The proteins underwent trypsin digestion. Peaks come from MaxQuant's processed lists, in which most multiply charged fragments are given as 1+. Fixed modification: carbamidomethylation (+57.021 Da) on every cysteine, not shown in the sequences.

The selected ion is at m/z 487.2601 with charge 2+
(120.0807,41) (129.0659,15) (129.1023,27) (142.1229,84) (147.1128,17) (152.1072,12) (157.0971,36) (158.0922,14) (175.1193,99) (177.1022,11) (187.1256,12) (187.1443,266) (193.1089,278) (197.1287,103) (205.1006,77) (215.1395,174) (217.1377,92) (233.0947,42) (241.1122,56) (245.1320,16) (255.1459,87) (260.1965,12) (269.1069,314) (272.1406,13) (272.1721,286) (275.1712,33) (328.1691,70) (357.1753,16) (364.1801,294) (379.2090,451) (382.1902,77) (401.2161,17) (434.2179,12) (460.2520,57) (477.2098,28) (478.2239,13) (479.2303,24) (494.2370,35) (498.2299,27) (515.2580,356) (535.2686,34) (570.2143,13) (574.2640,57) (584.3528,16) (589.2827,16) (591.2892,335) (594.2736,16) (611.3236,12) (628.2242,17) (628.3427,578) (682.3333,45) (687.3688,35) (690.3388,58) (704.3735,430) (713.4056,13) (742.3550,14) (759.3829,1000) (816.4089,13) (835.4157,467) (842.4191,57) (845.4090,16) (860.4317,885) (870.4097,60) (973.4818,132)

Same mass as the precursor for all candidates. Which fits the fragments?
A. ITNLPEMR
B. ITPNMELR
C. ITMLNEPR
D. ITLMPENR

C
The b and y ions that match come to 4 for A, 4 for B, 8 for C and 5 for D.

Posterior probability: 0.99
Identified fragments: 158.09 is y_1-NH3 | 175.12 is y_1 | 187.14 is a_2 | 197.13 is b_2-H2O | 205.10 is TM-CO internal | 215.14 is b_2 | 217.14 is ML-CO internal | 233.09 is TM internal | 245.13 is ML internal | 255.15 is y_2-NH3 | 272.17 is y_2 | 328.17 is b_3-H2O | 357.18 is LNE internal | 401.22 is y_3 | 498.23 is y_4-NH3 | 515.26 is y_4 | 628.34 is y_5 | 742.36 is y_6-NH3 | 759.38 is y_6 | 842.42 is y_7-H2O | 860.43 is y_7